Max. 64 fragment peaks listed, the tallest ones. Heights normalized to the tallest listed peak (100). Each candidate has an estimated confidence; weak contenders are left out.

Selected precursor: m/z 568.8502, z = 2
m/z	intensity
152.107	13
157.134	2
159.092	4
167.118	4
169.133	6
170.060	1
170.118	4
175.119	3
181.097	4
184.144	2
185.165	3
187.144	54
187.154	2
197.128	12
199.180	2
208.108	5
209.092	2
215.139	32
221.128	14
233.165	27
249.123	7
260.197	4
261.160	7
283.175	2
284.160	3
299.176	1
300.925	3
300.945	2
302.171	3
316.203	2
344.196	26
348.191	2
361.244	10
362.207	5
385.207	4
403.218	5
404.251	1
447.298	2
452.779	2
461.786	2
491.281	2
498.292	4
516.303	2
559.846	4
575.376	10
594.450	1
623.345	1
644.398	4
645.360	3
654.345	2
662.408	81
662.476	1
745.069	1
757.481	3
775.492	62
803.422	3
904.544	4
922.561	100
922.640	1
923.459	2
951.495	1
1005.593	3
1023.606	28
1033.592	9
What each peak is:
187.144	a2
197.128	b2-H2O
215.139	b2
221.128	int(TF-CO)
233.165	int(FI-CO)
249.123	int(TF)
260.197	y2
261.160	int(FI)
284.160	int(SK[+86.0368]-H2O)
302.171	int(SK[+86.0368])
344.196	b3-H2O
348.191	int(FIS)
361.244	y3
362.207	b3
385.207	int(SK[+86.0368]T-H2O)
403.218	int(SK[+86.0368]T)
452.779	y7-H2O^2
461.786	y7^2
516.303	int(ISK[+86.0368]T)
559.846	p-H2O^2
575.376	y4
644.398	y5-H2O
662.408	y5
757.481	y6-H2O
775.492	y6
904.544	y7-H2O
922.561	y7
1005.593	y8-H2O
1023.606	y8
Putative peptide: LTFISK[+86.0368]TLK
Certainty: 90%
Other contenders: -
Modifications: hydroxyisobutyrylation on K6
Molecular formula: C54H93N11O15
Error: +0.5 ppm
Share of listed intensity explained: 83%
Bonds covered: 7 of 8
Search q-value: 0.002
Precursor neutral mass: 1135.686 Da
Order not shown by the fragments: L8-K9

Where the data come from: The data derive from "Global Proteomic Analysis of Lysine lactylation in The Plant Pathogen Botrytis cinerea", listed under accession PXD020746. Sample conditions: organism: Botrytis cinerea; strain: B05.10; material: mycelium; genotype: wild type; medium: YEPD; extract: anti-lactyllysine enriched tryptic peptides. The digest was prepared with trypsin. Note that the data were acquired on Q Exactive HF with HCD fragmentation.